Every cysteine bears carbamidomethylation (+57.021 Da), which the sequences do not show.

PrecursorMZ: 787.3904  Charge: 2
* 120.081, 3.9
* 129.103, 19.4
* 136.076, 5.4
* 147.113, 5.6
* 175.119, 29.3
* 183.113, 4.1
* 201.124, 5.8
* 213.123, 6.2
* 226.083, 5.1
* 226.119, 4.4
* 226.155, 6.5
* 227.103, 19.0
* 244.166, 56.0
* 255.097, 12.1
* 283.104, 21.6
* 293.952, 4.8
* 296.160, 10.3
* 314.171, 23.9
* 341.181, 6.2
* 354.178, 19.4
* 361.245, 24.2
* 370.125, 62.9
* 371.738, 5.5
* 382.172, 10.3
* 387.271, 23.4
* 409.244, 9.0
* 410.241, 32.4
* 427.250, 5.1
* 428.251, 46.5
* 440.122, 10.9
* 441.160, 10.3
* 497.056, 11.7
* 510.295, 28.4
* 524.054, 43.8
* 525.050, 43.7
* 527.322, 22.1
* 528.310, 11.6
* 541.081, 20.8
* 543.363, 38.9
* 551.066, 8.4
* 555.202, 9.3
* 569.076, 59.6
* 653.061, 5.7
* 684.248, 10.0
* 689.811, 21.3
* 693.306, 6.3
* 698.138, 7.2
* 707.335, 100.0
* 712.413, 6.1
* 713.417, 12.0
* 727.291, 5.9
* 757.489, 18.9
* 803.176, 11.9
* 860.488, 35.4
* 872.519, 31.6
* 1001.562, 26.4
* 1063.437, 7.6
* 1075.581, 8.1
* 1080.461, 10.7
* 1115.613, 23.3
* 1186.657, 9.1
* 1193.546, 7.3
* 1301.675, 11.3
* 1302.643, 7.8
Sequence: [Acetyl]-TEDANEDTIGVLVR (0.99)
Calculated monoisotopic mass: 1572.7631 Da
Error: +2.0 ppm
Share of listed intensity explained: 39%
Backbone bonds with an ion: 9 of 13
Protein: Tumor necrosis factor receptor superfamily member 19L (RELT, Q969Z4)
Position in protein: 216-229
Observed mass: 1572.766 Da
Peak labels:
175.119,y1
255.097,b2-H2O
370.125,b3-H2O
387.271,y3
428.251,y8-NH3²⁺
441.160,b4-H2O
543.363,y5
555.202,b5-H2O
684.248,b6-H2O
707.335,y13-NH3²⁺
757.489,y7
872.519,y8
1001.562,y9
1115.613,y10
1186.657,y11
1301.675,y12

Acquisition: The material is from Homo sapiens. Protease used: trypsin. These are HCD spectra.